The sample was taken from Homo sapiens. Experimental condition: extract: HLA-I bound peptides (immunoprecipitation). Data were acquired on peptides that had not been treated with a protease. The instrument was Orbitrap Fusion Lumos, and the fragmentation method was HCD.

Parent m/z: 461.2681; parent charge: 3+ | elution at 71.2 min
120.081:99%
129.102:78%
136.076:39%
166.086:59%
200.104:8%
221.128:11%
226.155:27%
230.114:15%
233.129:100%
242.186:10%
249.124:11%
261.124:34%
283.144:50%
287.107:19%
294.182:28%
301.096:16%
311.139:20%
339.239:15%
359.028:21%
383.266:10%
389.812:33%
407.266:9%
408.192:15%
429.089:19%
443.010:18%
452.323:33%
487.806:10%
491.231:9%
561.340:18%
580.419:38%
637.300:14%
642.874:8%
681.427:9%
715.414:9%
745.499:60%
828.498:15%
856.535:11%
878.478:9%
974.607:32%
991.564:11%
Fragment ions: 166.086 (y(1)) | 294.182 (y(2)) | 407.266 (y(3)) | 745.499 (y(6)) | 974.607 (y(8)) | 487.806 (y(8)++) | 561.340 (y(9)++) | 642.874 (y(10)++) | 261.124 (b(2)) | 408.192 (b(3)) | 637.300 (b(5)) | 856.535 (y(7)-NH3) | 491.231 (b(4)-H2O) | 233.129 (a(2)) | 221.128 (FT-CO internal) | 226.155 (PK internal) | 230.114 (TQ internal) | 242.186 (KL internal) | 249.124 (FT internal) | 283.144 (YF-CO internal) | 311.139 (YF internal) | 339.239 (PKL internal) | 452.323 (PKLL internal) | 580.419 (PKLLK internal) | 120.081 (imm. F) | 136.076 (imm. Y)
Best hit: PYFTQPKLLKF - near certain
Calculated monoisotopic mass: 1380.7806 Da | Precursor mass error: +1.4 ppm | Explained intensity: 74% | Bonds covered: 7 of 10 | Protein: Aldo-keto reductase family 1 member D1 (AKR1D1, P51857) | Residues: 198-208 | Organism: Homo sapiens | Residues whose order the peaks leave open: T4-Q5, P6-L8